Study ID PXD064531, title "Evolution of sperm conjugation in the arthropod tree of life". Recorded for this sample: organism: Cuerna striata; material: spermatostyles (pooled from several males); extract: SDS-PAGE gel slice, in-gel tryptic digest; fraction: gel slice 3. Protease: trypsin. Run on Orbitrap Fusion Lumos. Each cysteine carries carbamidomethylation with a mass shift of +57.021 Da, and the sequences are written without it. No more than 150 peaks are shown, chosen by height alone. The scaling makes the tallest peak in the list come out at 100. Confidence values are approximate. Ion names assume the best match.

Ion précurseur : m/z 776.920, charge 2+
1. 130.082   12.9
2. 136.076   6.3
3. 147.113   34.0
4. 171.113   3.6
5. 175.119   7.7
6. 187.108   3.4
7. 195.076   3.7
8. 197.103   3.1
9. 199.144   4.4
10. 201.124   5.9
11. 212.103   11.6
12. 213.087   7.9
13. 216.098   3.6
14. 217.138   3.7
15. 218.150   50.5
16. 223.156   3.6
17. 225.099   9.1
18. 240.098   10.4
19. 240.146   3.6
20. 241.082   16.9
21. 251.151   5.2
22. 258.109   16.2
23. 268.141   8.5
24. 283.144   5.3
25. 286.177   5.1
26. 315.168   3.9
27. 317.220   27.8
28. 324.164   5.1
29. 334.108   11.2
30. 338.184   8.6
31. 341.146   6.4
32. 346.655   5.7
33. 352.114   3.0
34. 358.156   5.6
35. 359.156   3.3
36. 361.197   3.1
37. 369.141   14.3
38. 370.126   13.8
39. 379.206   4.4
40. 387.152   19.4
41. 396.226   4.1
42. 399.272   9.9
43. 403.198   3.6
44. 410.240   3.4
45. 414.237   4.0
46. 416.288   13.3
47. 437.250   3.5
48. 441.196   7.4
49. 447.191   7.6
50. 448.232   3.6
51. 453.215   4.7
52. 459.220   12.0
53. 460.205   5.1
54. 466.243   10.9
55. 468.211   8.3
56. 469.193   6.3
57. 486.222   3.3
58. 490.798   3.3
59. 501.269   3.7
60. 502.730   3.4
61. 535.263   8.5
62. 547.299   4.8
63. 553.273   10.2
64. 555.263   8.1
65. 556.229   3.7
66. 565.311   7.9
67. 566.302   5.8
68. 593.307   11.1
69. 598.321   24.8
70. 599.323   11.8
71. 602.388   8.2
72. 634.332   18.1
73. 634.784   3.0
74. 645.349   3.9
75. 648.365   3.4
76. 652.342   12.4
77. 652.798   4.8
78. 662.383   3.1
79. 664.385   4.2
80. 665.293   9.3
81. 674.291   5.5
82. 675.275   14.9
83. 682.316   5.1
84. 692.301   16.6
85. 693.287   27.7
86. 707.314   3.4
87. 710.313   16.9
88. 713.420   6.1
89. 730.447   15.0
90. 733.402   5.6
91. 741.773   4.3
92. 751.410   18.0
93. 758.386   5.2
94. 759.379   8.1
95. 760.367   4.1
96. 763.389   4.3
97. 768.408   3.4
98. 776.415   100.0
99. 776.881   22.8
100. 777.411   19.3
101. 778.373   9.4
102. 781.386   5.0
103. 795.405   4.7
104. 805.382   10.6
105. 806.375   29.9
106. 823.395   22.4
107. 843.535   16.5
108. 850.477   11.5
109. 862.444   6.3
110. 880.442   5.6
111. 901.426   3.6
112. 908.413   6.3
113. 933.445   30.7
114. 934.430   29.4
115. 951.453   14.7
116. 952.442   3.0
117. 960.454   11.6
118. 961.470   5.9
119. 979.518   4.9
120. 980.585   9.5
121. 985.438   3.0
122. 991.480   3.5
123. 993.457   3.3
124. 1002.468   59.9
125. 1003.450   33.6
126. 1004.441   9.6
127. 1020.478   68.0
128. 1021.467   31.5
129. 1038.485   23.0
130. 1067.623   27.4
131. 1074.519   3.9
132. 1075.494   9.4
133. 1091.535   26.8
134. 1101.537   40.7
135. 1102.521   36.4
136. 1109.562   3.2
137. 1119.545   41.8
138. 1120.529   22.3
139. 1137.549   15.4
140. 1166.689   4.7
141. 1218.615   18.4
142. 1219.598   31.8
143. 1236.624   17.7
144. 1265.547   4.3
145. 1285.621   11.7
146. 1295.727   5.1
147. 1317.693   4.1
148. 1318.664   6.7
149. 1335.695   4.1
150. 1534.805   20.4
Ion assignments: 147.113: y1, 171.113: internal-VA, 187.108: internal-VS, 197.103: internal-SH-CO, 199.144: internal-VV, 201.124: y2-NH3, 216.098: internal-QS, 218.150: y2, 223.156: internal-HI-CO, 225.099: internal-SH, 240.098: b2-H2O, 241.082: b2-NH3, 251.151: internal-HI, 258.109: b2, 286.177: internal-SVV, 315.168: internal-QSV, 317.220: y3, 338.184: internal-SHI, 369.141: b3-H2O, 370.126: b3-NH3, 379.206: internal-HIQ, 387.152: b3, 403.198: b7-H2O 2+, 414.237: internal-QSVV, 416.288: y4, 437.250: internal-VSHI, 466.243: internal-SHIQ, 468.211: b4-H2O, 469.193: b4-NH3, 486.222: b4, 490.798: y9 2+, 556.229: b5-NH3, 602.388: y6, 648.365: y12 2+, 682.316: a6, 692.301: b6-H2O, 693.287: b6-NH3, 710.313: b6, 713.420: y7-NH3, 730.447: y7, 768.408: prec-NH3 2+, 795.405: a7, 805.382: b7-H2O, 806.375: b7-NH3, 823.395: b7, 843.535: y8, 933.445: b8-H2O, 934.430: b8-NH3, 951.453: b8, 980.585: y9, 1020.478: b9-H2O, 1021.467: b9-NH3, 1038.485: b9, 1067.623: y10, 1109.562: a10, 1119.545: b10-H2O, 1120.529: b10-NH3, 1137.549: b10, 1166.689: y11, 1218.615: b11-H2O, 1219.598: b11-NH3, 1236.624: b11, 1295.727: y12, 1317.693: b12-H2O, 1318.664: b12-NH3, 1335.695: b12
Top candidate: QEEVSHIQSVVVAK
Confidence: 99%
Modified residues: none
Backbone bonds with an ion: 12 of 13
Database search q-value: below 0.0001
Measured neutral mass: 1551.825 Da
Stretches of unproven order: Q1-E2